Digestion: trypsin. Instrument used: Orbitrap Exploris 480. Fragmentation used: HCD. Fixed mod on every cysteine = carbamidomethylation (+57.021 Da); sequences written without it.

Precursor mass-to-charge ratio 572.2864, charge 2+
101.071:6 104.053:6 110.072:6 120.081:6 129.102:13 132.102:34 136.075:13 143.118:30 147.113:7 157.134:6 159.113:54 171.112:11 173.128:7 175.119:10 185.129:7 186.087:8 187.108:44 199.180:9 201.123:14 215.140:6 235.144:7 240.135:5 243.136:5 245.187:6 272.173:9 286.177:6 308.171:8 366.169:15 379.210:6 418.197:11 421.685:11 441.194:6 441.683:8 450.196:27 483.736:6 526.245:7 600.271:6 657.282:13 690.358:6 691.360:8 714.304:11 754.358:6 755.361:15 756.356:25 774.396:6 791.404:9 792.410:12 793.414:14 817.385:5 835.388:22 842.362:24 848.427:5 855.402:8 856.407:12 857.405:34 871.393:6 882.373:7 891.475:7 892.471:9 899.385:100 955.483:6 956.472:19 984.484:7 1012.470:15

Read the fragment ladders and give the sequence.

The neutral mass calculated from the precursor m/z 572.2864 and charge 2+ is 1142.558 Da.

b-ion series, N-terminus onward, starting at 1.007 (a proton):
b2 171.112: +170.105 = tentatively A + V, or G + L/I, order unknown
b3 308.171: +137.059 = H
b4 379.210: +71.039 = A
b5 526.245: +147.035 = M(+15.99)
b6 657.282: +131.037 = M
b7 714.304: +57.022 = G
b8 842.362: +128.058 = Q
b9 899.385: +57.023 = G
b10 1012.470: +113.085 = L/I
Gap from the last b ion to MH+ - H2O: 113.08 = L/I

Partial sequence: {170.105}HAM[Oxidation]MGQGLL. Mass does not tell L from I, so L stands for either.

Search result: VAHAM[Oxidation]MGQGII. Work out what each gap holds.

170.105 = VA (calculated 170.106)
The whole peptide comes to 1142.558 Da, against 1142.558 measured.

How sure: high
Next best: VAHAMM[Oxidation]GQGII, very low
Peak identities (first sequence):
| m/z | ion |
|---|---|
| 101.071 | imm Q |
| 104.053 | imm M |
| 110.072 | imm H |
| 132.102 | y1 |
| 143.118 | a2 |
| 171.112 | b2 |
| 245.187 | y2 |
| 308.171 | b3 |
| 379.210 | b4 |
| 421.685 | b8++ |
| 441.194 | b9-H2O++ |
| 441.683 | b9-NH3++ |
| 450.196 | b9++ |
| 526.245 | b5 |
| 657.282 | b6 |
| 714.304 | b7 |
| 835.388 | b9-CH4SO |
| 842.362 | b8 |
| 871.393 | a9 |
| 899.385 | b9 |
| 1012.470 | b10 |